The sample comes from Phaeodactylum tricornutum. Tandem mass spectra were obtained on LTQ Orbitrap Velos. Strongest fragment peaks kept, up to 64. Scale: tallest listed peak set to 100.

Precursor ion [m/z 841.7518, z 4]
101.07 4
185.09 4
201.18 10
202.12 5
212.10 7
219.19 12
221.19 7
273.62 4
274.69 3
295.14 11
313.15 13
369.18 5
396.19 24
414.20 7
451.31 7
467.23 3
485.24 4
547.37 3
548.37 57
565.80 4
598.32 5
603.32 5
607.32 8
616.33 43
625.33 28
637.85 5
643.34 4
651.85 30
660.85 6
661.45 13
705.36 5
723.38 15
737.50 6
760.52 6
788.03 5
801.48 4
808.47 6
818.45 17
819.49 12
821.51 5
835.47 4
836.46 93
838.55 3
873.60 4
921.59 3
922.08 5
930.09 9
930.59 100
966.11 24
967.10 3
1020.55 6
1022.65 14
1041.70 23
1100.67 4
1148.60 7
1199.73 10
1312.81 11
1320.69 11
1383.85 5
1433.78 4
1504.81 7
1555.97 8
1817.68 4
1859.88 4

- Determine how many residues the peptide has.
  A total of 24 residues.

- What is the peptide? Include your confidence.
  [+304.2054]-TETSLPSQTALAPSTTK[+304.2054]PALVLPK[+304.2054] [99%]

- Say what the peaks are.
  451.31: y1, 548.37: y2, 274.69: y2^2, 661.45: y3, 760.52: y4, 873.60: y5, 1041.70: y7, 737.50: y8^2, 788.03: y9^2, 838.55: y10^2, 930.59: y12^2, 966.11: y13^2, 1022.65: y14^2, 723.38: b4, 836.46: b5, 1020.55: b7, 1148.60: b8, 1320.69: b10, 1433.78: b11, 1504.81: b12, 921.59: y12-18^2, 922.08: y12-17^2, 705.36: b4-18, 818.45: b5-18, 808.47: a5, 185.09: internal PS, 295.14: internal PSQ-18, 313.15: internal PSQ, 414.20: internal PSQT, 485.24: internal PSQTA, 598.32: internal PSQTAL, 819.49: internal PSTTK[+304.2054], 101.07: imm Q

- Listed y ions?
  y1, y2, y3, y4, y5, y7, y8, y9, y10, y12, y13 and y14.

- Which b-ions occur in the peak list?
  b4, b5, b7, b8, b10, b11 and b12.